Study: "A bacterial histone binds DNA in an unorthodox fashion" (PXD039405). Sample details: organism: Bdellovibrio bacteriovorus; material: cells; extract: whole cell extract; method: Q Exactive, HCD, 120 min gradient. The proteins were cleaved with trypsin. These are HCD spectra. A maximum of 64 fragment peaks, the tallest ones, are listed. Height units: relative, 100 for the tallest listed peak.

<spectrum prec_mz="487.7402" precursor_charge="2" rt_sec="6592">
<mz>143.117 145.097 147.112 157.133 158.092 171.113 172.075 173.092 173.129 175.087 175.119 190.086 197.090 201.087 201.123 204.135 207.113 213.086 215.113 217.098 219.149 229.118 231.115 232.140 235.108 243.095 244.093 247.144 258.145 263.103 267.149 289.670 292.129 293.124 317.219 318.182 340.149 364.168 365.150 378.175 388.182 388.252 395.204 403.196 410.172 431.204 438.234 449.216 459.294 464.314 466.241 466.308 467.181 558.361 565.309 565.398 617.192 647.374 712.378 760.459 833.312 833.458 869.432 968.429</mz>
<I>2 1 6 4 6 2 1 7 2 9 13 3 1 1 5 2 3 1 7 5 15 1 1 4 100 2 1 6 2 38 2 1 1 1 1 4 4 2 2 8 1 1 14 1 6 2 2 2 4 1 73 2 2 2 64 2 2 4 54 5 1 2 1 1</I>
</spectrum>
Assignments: 175.119 y1, 232.140 y2, 395.204 y3, 466.241 y4, 565.309 y5, 712.378 y6, 263.103 b2, 410.172 b3, 158.092 y1-17, 215.113 y2-17, 378.175 y3-17, 449.216 y4-17, 235.108 a2, 143.117 int VA-28, 171.113 int VA, 219.149 int FV-28, 247.144 int FV, 292.129 int AYG, 318.182 int FVA
Top hit: DFFVAYGR
Confidence: very high, 99%
Formula: C47H63N11O12
Calculated monoisotopic mass: 973.4658 Da
Mass error: +0.1 ppm
Matched intensity: 79%
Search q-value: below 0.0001
From protein: Metallopeptidase (B9G79_01765, A0A1Z3N4I4)
Protein positions: 595-602
Taxon: Bdellovibrio bacteriovorus
Observed mass: 973.466 Da
Stretches of unproven order: D1-F2